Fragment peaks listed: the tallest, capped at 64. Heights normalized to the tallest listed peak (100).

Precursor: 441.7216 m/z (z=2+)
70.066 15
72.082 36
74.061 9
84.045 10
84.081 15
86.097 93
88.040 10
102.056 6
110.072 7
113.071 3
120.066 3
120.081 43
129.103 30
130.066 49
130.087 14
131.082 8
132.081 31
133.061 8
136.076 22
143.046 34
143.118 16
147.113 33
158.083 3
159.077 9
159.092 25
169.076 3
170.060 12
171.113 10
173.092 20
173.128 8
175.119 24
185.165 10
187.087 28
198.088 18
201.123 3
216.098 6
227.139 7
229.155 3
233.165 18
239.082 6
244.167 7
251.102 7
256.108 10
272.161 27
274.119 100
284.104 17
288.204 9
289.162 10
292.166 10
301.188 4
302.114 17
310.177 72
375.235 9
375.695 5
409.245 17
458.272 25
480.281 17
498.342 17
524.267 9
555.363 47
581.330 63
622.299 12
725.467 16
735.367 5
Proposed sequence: DWTAVYK
Estimated confidence: 99%
Mods: none; Formula: C42H59N9O12; Calculated monoisotopic mass: 881.4283 Da; Mass error: +0.4 ppm; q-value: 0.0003; Protein: S-adenosyl-L-methionine-dependent methyltransferase (SMACR_06301, A0A8S8Z9E5); Protein's organism: Sordaria macrospora; Neutral mass: 881.429 Da
Annotated peaks:
147.113: y1
310.177: y2
409.245: y3
480.281: y4
581.330: y5
302.114: b2
129.103: y1-H2O
130.087: y1-NH3
292.166: y2-H2O
375.695: y6-NH3(2+)
284.104: b2-H2O
88.040: a1
274.119: a2
272.161: int TAV
72.082: imm V
74.061: imm T
84.081: imm K-NH3
136.076: imm Y
159.092: imm W

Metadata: Species of origin: Sordaria macrospora. Conditions of this sample: material: mycelium; medium: biomalt maize medium (BMM), liquid; time: 3 days growth; extract: anti-TagRFP-T pulldown, in-gel tryptic digest. Cleaved with trypsin. Spectra from Q Exactive HF. The software merged each recognised isotope cluster into one peak at charge 1.